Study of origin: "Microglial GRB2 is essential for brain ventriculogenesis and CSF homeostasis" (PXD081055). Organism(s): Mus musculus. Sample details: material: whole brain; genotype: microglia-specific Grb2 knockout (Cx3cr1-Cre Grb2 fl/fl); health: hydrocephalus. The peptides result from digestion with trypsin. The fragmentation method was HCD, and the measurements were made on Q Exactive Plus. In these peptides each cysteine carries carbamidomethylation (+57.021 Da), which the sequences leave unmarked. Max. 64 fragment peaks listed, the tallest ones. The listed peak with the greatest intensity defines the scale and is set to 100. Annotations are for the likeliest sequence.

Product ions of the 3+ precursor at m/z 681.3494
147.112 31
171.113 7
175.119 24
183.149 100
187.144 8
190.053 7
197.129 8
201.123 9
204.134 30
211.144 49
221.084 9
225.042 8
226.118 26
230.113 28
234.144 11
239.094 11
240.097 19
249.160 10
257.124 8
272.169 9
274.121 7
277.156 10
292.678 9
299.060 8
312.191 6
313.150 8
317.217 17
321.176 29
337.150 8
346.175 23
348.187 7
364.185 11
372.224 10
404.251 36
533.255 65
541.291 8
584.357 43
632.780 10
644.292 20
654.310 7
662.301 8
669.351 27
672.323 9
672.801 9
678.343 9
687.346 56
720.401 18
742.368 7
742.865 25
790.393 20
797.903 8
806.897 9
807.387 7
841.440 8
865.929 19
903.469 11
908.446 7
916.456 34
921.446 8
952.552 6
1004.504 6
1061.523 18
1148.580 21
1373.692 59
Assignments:
y1	147.11
a2	183.15
b2	211.14
internal QP	226.12
internal TQ	230.11
y2	234.14
internal QQ	257.12
b3	312.19
internal PQS	313.15
y3	321.18
y5	533.26
b5	541.29
y6-H2O	644.29
y6	662.30
b6	669.35
y13-H2O^2	678.34
y13^2	687.35
y14-H2O^2	742.37
y14-NH3^2	742.87
y7	790.39
y15-NH3^2	806.90
y16^2	865.93
y8	903.47
y17^2	916.46
y11	1148.58
y13	1373.69
Sequence: PLTTQQPQSGTLKEPDSSK
Estimated confidence: confident, 99%
Modified residues: none
Elemental formula: C86H144N24O33
Mass error: -3.1 ppm
Bond coverage: 12 of 18
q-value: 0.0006
From protein: Synapsin-2 (Syn2, Q64332)
Organism: Mus musculus